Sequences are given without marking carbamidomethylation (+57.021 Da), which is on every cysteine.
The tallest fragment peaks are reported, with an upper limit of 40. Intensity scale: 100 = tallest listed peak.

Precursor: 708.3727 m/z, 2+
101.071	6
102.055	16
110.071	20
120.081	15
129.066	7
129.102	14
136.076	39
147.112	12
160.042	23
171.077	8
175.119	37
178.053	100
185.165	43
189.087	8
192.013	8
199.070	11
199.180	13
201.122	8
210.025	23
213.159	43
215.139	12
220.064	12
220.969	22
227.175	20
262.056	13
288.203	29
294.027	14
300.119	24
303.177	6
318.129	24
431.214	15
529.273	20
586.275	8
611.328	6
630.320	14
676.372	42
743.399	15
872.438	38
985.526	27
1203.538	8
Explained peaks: 175.119 y1 +R; 303.177 y2 +Q; 529.273 y4 +PE; 630.320 y5 +T; 743.399 y6 +L; 872.438 y7 +E; 985.526 y8 +I; 189.087 b2 +TS; 318.129 b3 +E; 431.214 b4 +I; 171.077 b2-H2O; 300.119 b3-H2O; 101.071 immonium Q; 102.055 immonium E
Top hit: TSEIIELTPEQR, 0.99
Mods: none | Monoisotopic mass: 1414.7304 Da | Error: +0.3 ppm | Bonds covered: 9 of 11 | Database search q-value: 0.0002

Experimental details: Proteins were cut into peptides with trypsin. Instrument: Orbitrap Fusion. Where isotope peaks gave a fragment's charge, it was converted to its singly charged m/z.